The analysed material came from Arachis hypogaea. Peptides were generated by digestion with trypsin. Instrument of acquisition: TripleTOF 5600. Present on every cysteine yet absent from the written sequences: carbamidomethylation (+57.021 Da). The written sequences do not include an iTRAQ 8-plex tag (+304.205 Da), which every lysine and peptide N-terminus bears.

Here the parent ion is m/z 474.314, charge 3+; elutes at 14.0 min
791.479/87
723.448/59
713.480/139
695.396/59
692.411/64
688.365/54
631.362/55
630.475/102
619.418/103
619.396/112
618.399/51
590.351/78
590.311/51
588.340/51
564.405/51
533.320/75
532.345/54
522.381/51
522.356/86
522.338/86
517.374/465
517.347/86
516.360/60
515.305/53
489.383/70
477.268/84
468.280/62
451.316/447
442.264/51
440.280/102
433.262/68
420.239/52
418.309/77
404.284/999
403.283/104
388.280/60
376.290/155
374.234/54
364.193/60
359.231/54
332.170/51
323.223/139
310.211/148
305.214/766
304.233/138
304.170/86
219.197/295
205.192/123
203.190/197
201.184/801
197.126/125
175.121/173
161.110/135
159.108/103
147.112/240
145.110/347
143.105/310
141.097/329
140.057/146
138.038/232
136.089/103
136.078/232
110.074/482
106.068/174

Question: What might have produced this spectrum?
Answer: {"VIITAPAK": "very high, 98%"}

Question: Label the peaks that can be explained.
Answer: y1 = 451.316, y2 = 522.356, y3 = 619.418, y3(2+) = 310.211, y5 = 791.479, b1 = 404.284, b2 = 517.374, b4-18 = 713.480, a1 = 376.290, a2 = 489.383, intact tag = 305.214

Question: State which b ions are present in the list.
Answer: b1 and b2.

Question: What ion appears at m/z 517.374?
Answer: The ion b2 gives the peak at m/z 517.374; it corresponds to the first 2 residues (VI), charge 1+.